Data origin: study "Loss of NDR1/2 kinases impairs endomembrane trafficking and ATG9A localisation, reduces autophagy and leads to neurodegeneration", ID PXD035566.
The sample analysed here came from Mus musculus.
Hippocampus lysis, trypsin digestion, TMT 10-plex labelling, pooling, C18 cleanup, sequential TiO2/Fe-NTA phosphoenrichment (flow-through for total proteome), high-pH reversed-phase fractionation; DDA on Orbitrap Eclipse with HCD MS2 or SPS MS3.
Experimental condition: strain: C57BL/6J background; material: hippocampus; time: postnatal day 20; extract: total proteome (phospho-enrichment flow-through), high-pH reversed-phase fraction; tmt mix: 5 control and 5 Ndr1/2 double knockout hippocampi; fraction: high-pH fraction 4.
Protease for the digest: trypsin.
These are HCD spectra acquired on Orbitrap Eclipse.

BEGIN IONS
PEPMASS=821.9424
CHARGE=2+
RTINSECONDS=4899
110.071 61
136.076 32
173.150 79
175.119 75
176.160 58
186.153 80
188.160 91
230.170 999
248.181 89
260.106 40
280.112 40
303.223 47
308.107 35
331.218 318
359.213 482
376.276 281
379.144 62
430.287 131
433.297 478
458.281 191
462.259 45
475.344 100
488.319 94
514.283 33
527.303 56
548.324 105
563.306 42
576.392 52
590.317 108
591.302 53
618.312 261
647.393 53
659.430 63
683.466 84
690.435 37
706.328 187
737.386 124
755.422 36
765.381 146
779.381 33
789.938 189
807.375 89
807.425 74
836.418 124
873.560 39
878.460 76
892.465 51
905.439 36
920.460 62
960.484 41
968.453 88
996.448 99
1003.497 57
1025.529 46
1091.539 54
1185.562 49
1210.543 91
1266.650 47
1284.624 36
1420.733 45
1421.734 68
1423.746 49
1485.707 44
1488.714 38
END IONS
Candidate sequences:
1) [TMT6plex]-TMEDTLM[Oxidation]TVK[TMT6plex] (99%)
Molecular formula: C64[13C]8H125N13[15N]2O23S2
Calculated mass: 1641.8723 Da
Bond coverage: 9 of 9
Protein match: Arfaptin-2 (Arfip2, Q8K221)
Species: Mus musculus
Labelled peaks: 230.170 whole tag, 303.223 a1, 331.218 b1, 376.276 y1, 462.259 b2, 475.344 y2, 563.306 a3, 576.392 y3, 591.302 b3, 659.430 y4-CH4SO, 706.328 b4, 779.381 a5, 807.375 b5, 873.560 y6-CH4SO, 892.465 a6, 920.460 b6, 1003.497 b7-CH4SO